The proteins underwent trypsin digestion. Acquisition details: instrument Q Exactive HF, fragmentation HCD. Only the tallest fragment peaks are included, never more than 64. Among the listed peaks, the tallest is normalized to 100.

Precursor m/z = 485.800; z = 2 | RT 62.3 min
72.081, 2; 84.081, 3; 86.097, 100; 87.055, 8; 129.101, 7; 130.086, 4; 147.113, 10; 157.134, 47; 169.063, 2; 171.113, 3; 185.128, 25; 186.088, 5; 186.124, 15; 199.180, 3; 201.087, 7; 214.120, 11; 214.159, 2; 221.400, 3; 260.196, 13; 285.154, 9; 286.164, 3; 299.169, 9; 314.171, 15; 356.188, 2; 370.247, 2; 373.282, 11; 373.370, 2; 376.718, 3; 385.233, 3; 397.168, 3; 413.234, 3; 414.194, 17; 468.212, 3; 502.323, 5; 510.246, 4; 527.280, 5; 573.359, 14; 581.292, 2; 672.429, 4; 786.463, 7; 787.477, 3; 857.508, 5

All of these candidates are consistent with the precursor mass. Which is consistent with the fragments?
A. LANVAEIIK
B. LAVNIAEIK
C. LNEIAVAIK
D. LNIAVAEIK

A, LANVAEIIK. Matched ions (b and y): 10 for A, 6 for B, 3 for C and 3 for D.

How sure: very high
What each peak is: Imm-V at 72.081; Imm-K-NH3 at 84.081; Imm-L/I at 86.097; Imm-N at 87.055; y1-H2O at 129.101; y1-NH3 at 130.086; y1 at 147.113; a2 at 157.134; internal VA at 171.113; b2 at 185.128; internal AN at 186.088; internal NV-CO at 186.124; internal AE at 201.087; internal NV at 214.120; y2 at 260.196; internal ANV at 285.154; b3 at 299.169; internal AEI at 314.171; y3 at 373.282; internal NVAE at 414.194; y4 at 502.323; y5 at 573.359; b6-NH3 at 581.292; y6 at 672.429; y7 at 786.463; y8 at 857.508